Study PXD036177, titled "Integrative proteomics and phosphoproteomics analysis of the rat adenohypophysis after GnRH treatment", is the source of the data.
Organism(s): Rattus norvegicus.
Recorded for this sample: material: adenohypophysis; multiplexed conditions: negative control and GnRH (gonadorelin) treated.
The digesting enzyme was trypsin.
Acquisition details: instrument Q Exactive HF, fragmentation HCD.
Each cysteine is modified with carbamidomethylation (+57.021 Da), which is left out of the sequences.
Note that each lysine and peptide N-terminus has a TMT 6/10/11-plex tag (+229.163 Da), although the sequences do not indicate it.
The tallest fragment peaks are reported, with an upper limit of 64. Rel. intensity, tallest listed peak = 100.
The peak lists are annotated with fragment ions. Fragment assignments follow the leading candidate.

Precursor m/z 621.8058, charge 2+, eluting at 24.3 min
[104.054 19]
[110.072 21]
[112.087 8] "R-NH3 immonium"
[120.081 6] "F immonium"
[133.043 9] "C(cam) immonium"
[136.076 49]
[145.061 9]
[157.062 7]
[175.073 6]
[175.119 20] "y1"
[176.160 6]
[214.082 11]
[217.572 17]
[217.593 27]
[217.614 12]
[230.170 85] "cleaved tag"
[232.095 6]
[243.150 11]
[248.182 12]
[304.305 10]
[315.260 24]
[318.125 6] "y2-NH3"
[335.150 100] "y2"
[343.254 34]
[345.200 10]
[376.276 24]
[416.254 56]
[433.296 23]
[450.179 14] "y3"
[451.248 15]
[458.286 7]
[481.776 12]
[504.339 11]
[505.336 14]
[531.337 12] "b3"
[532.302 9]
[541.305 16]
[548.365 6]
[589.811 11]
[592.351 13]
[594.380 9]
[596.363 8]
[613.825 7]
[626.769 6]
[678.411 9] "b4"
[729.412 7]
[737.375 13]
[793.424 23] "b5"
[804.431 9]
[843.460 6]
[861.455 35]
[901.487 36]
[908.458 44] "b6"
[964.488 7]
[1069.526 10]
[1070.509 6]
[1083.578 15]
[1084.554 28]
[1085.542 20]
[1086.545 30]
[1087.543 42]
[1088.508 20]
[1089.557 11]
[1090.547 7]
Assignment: TTVFDDCR
Estimated probability: 98%
Runners-up: n/a
PTMs: only the fixed ones | Elemental formula: C49[13C]4H84N13[15N]O18S | Monoisotopic mass: 1241.5913 Da | Precursor mass error: +4.6 ppm | Matched intensity: 29% | Bonds covered: 5 of 7 | Source protein: Syntaxin binding protein 3 (Stxbp3, Q99PV2) | Protein's organism: Rattus norvegicus | Order taken from the database: T1-V3